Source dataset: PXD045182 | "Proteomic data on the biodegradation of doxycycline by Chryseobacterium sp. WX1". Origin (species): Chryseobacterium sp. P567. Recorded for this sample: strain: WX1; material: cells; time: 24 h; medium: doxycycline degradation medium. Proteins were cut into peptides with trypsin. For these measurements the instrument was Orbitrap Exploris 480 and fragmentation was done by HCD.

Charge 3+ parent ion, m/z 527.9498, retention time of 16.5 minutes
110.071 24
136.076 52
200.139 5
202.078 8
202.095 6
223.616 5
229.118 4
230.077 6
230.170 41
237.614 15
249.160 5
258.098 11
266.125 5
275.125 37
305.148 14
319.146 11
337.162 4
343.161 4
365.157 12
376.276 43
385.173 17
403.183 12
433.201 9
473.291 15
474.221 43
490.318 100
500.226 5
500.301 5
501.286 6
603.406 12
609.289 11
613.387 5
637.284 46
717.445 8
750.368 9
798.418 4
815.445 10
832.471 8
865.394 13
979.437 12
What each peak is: 376.28 y1 +K[TMT6plex], 490.32 y2 +N, 603.41 y3 +L, 717.45 y4 +N, 832.47 y5 +D, 275.13 b2 +HH, 403.18 b3 +Q, 202.10 b3²⁺, 474.22 b4 +A, 237.61 b4²⁺, 637.28 b5 +Y, 319.15 b5²⁺, 750.37 b6 +I, 865.39 b7 +D, 433.20 b7²⁺, 979.44 b8 +N, 473.29 y2-NH3, 815.45 y5-NH3, 385.17 b3-H2O, 609.29 a5, 229.12 int ID, 230.08 int DN, 266.13 int HQ, 337.16 int HQA, 343.16 int IDN, 500.23 int HQAY, 110.07 immonium H, 136.08 immonium Y, 230.17 cleaved tag
Possible sequences:
- HHQAYIDNLNK[TMT6plex] (confidence 0.99)
Matched intensity: 88%
Bonds covered: 9 of 10
Residues the ladder does not order: none